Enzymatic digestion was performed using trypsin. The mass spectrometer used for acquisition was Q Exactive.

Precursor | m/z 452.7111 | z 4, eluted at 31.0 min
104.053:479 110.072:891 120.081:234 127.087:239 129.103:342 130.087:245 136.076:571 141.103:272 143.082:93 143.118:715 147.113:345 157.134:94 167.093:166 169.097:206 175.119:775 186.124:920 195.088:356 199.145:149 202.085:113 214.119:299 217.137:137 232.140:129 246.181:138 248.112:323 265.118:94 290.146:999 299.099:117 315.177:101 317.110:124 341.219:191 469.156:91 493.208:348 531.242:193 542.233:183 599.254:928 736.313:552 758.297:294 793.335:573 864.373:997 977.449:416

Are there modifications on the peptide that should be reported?
No reportable modification.

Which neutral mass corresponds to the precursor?
The neutral mass is 1806.815 Da, from (m/z − 1.00728) × 4.

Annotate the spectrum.
104.053 immonium M; 110.072 immonium H; 167.093 internal GH-28; 175.119 y1; 186.124 a2; 195.088 internal GH; 214.119 b2; 265.118 y7^3; 290.146 y2; 299.099 internal DNS-18; 317.110 internal DNS; 542.233 y4; 599.254 y5; 736.313 y6; 793.335 y7; 864.373 y8; 977.449 y9

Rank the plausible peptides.
NVGLDNSMIAGHGHDDR
ID confidence: high, 99%